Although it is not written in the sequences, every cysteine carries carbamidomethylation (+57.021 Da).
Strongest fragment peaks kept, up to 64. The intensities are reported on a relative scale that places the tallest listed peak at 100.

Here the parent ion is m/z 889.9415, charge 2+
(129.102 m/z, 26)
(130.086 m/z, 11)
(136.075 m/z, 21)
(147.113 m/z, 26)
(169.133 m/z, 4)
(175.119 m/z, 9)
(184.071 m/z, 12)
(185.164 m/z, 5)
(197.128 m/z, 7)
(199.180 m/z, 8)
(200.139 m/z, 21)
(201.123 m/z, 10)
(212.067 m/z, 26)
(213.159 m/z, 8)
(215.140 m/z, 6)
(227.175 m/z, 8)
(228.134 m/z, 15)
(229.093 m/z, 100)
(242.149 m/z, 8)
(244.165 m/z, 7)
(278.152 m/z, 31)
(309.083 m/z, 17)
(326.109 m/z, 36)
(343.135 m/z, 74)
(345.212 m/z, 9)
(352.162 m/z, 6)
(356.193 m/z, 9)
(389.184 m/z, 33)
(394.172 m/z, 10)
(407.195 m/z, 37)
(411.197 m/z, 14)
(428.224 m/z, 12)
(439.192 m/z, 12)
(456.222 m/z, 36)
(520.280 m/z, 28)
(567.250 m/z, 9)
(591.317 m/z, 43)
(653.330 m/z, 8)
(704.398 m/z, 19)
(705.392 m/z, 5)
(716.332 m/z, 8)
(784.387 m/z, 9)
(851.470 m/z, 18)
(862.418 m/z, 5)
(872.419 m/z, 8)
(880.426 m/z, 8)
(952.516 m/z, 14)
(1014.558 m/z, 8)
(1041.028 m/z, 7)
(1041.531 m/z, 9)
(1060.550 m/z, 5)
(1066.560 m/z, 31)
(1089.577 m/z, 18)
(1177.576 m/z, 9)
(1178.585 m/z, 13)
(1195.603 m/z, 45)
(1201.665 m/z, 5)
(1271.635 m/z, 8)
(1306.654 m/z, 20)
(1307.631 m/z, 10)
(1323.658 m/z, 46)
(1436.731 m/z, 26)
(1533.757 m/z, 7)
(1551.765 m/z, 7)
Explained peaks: 129.10 -> y1-H2O+, 130.09 -> y1-NH3+, 147.11 -> y1+, 200.14 -> internal NL-CO, 212.07 -> b2-NH3+, 228.13 -> internal NL, 229.09 -> b2+, 242.15 -> internal LQ, 278.15 -> y2+, 326.11 -> b3-NH3+, 343.14 -> b3+, 356.19 -> internal NLQ, 389.18 -> y3-H2O+, 407.20 -> y3+, 428.22 -> a4+, 439.19 -> b4-NH3+, 456.22 -> b4+, 520.28 -> y4+, 567.25 -> b5-NH3+, 591.32 -> y5+, 653.33 -> y11-H2O++, 704.40 -> y6+, 851.47 -> y7+, 952.52 -> y8+, 1066.56 -> y9+, 1178.59 -> y10-NH3+, 1195.60 -> y10+, 1323.66 -> y11+, 1436.73 -> y12+, 1533.76 -> y13-NH3+
Peptide: NNNLQENTFLAIEMK 99%
Mods: none
Molecular formula: C76H123N21O26S
Cleavages seen: 13 of 14
Protein's organism: Psylliodes chrysocephalus
Measured neutral mass: 1777.868 Da
Residues whose order the peaks leave open: none

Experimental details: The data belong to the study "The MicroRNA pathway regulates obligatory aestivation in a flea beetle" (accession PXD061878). This one is from Psylliodes chrysocephalus. The sample: material: whole body, adult females (pool of 4). Proteins were digested with trypsin. Precursors were fragmented using HCD; instrument: Q Exactive.